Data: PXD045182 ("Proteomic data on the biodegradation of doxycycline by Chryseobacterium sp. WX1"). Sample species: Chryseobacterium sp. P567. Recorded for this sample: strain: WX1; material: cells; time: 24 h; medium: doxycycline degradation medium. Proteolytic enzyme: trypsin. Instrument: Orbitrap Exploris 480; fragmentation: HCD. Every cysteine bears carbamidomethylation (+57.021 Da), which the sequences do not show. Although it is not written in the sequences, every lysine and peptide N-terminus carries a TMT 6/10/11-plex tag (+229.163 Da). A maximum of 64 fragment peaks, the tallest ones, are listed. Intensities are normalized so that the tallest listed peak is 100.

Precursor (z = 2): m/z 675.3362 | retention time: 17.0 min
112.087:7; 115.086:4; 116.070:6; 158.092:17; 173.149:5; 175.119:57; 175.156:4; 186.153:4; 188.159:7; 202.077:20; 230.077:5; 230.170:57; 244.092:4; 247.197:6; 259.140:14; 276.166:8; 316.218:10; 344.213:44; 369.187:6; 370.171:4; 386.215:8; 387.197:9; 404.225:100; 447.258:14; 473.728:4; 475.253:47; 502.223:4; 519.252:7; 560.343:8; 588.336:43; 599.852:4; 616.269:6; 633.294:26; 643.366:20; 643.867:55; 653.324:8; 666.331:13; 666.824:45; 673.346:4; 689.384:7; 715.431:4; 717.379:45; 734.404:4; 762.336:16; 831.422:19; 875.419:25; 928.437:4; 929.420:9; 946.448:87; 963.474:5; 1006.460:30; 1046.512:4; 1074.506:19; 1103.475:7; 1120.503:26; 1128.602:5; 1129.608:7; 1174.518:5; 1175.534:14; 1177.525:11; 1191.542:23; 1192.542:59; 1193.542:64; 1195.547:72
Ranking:
- NMLENDQTR | 99%
PTMs: only the fixed ones
Formula: C51[13C]4H93N16[15N]O20S
Bonds covered: 8 of 8
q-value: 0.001
Order not shown by the fragments: none
Ion assignments: imm. R-17 112.087 | y1-17 158.092 | y1 175.119 | int(ND) 230.077 | whole tag 230.170 | int(EN) 244.092 | y2-17 259.140 | y2 276.166 | a1 316.218 | b1 344.213 | y3-18 386.215 | y3-17 387.197 | y3 404.225 | a2 447.258 | b2 475.253 | y4-17 502.223 | y4 519.252 | a3 560.343 | b3 588.336 | y5-17 616.269 | y5 633.294 | precursor-18^2 666.331 | precursor-17^2 666.824 | a4 689.384 | b4 717.379 | y6 762.336 | b5 831.422 | y7 875.419 | b6-18 928.437 | b6-17 929.420 | b6 946.448 | y8 1006.460 | a7 1046.512 | b7 1074.506